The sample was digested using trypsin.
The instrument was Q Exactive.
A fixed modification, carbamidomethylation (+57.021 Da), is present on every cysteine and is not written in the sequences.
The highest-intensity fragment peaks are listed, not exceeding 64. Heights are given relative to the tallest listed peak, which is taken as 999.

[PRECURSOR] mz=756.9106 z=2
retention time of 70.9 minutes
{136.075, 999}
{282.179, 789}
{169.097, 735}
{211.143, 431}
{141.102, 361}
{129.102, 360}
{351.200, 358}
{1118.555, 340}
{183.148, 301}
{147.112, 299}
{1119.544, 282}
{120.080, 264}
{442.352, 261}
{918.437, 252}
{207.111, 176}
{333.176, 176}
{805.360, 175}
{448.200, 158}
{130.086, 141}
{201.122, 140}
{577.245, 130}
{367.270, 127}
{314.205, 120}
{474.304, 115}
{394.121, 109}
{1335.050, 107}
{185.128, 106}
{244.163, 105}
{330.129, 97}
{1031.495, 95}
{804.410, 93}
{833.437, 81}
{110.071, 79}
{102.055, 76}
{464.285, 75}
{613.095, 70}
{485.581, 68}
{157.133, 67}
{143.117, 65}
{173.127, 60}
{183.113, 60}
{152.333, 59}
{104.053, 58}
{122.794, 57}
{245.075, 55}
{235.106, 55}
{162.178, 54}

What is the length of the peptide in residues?
14 residues.

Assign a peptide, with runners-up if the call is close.
LPAISILLDEDADK (0.99)

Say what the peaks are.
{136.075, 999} unassigned
{282.179, 789} b3
{169.097, 735} unassigned
{211.143, 431} b2
{141.102, 361} unassigned
{129.102, 360} y1-18
{351.200, 358} unassigned
{1118.555, 340} y10
{183.148, 301} a2
{147.112, 299} y1
{1119.544, 282} unassigned
{120.080, 264} unassigned
{442.352, 261} unassigned
{918.437, 252} y8
{207.111, 176} unassigned
{333.176, 176} y3
{805.360, 175} y7
{448.200, 158} y4
{130.086, 141} y1-17
{201.122, 140} unassigned
{577.245, 130} y5
{367.270, 127} unassigned
{314.205, 120} internal ISI
{474.304, 115} unassigned
{394.121, 109} unassigned
{1335.050, 107} unassigned
{185.128, 106} unassigned
{244.163, 105} unassigned
{330.129, 97} unassigned
{1031.495, 95} unassigned
{804.410, 93} unassigned
{833.437, 81} unassigned
{110.071, 79} unassigned
{102.055, 76} immonium E
{464.285, 75} b5-18
{613.095, 70} unassigned
{485.581, 68} unassigned
{157.133, 67} unassigned
{143.117, 65} unassigned
{173.127, 60} unassigned
{183.113, 60} unassigned
{152.333, 59} unassigned
{104.053, 58} unassigned
{122.794, 57} unassigned
{245.075, 55} unassigned
{235.106, 55} unassigned
{162.178, 54} unassigned

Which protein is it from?
Solute-binding protein family 5 domain-containing protein (HMPREF9195_01998, A0AA87TE60, Treponema medium), residues 242 to 255.

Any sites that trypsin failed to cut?
No missed cleavages.

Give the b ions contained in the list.
b2 and b3.